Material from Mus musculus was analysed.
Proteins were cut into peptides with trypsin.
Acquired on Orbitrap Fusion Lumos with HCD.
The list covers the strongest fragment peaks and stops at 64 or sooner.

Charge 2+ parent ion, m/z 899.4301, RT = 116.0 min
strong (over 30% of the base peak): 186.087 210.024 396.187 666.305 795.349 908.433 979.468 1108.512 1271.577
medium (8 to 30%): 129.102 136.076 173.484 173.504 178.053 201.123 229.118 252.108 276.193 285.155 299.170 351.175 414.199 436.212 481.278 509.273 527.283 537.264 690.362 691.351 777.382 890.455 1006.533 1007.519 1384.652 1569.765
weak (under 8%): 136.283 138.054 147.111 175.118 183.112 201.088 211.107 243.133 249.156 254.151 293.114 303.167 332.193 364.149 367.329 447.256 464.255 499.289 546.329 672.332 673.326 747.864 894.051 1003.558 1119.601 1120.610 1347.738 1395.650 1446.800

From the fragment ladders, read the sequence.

A precursor at m/z 899.4301 with charge 2+ means a neutral mass of 1796.846 Da.

y series (read from the C-terminus; start 19.018, water plus a proton):
y1 175.118: +156.100 = R
y? 436.212: +261.094 = a mass that would fit C(+57.02) + T, or F + N, or M(+15.99) + N
y? 537.264: +101.052 = T
y? 666.305: +129.041 = E
y? 795.349: +129.044 = E
y? 908.433: +113.084 = L/I
y? 979.468: +71.035 = A
y? 1108.512: +129.044 = E
y? 1271.577: +163.065 = Y
y? 1384.652: +113.075 = L/I
From: last y ion; to: whole peptide (MH+); difference: 413.20 = a stretch that the mass alone does not identify

From a start of one proton (1.007), the b ions read from the N-terminal end:
b2 229.118: +228.111 = a mass that would fit D + L/I, or E + V, or M + P
b4 414.199: +185.081 = a mass that would fit A + N, or G + Q
b5 527.283: +113.084 = L/I

Reading, N- to C-terminus: [228.111 Da][185.081 Da]LYEALEET[261.094 Da]R (unresolved stretches are given as masses). Leu and Ile weigh the same, so both are written L.

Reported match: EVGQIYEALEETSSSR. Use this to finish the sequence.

EV weighs 228.111, for the gap of 228.111.
GQ weighs 185.080, for the gap of 185.081.
SSS weighs 261.096, for the gap of 261.094.
Whole peptide: calculated 1796.843 Da, measured 1796.846.

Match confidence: 99%
Peak labels: 136.076 [Y immonium]; 175.118 [y1]; 186.087 [internal GQ]; 201.088 [internal EA]; 201.123 [a2]; 211.107 [b2-H2O]; 229.118 [b2]; 243.133 [internal LE]; 285.155 [internal VGQ]; 293.114 [internal YE]; 299.170 [internal GQI]; 364.149 [internal YEA]; 396.187 [b4-H2O]; 414.199 [b4]; 436.212 [y4]; 499.289 [a5]; 509.273 [b5-H2O]; 527.283 [b5]; 537.264 [y5]; 666.305 [y6]; 672.332 [b6-H2O]; 673.326 [b6-NH3]; 747.864 [y13-H2O^2]; 795.349 [y7]; 908.433 [y8]; 979.468 [y9]; 1108.512 [y10]; 1271.577 [y11]; 1384.652 [y12]